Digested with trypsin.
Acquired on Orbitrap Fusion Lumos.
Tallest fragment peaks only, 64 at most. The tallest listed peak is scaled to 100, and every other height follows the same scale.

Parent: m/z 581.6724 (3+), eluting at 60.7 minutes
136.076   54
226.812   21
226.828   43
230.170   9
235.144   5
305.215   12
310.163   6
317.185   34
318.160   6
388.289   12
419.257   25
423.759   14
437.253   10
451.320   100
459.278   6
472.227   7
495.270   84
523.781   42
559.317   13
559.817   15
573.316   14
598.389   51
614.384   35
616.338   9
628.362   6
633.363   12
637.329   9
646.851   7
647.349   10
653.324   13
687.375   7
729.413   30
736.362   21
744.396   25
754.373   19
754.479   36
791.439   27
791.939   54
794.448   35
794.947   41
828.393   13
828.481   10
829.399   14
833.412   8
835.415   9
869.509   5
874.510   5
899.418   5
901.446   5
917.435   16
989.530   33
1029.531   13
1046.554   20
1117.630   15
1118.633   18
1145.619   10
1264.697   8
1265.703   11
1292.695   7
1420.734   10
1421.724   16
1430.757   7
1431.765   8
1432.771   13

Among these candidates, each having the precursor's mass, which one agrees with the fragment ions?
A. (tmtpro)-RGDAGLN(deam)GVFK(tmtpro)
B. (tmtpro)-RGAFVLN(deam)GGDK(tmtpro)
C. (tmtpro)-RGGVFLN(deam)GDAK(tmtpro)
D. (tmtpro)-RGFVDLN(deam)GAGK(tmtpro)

Candidate A, (tmtpro)-RGDAGLN(deam)GVFK(tmtpro).

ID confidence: 0.99
Ions assigned: 451.320 y1; 598.389 y2; 754.479 y4; 869.509 y5; 633.363 b3; 317.185 b3(2+); 874.510 b6; 989.530 b7; 495.270 b7(2+); 1046.554 b8; 523.781 b8(2+); 1145.619 b9; 573.316 b9(2+); 1292.695 b10; 646.851 b10(2+); 1264.697 y10-18; 616.338 b3-17; 687.375 b4-17; 744.396 b5-17; 1029.531 b8-17; 1117.630 a9; 305.215 intact tag; 647.349 b10(2+) M+1; 1118.633 a9 M+1; 1265.703 y10-18 M+1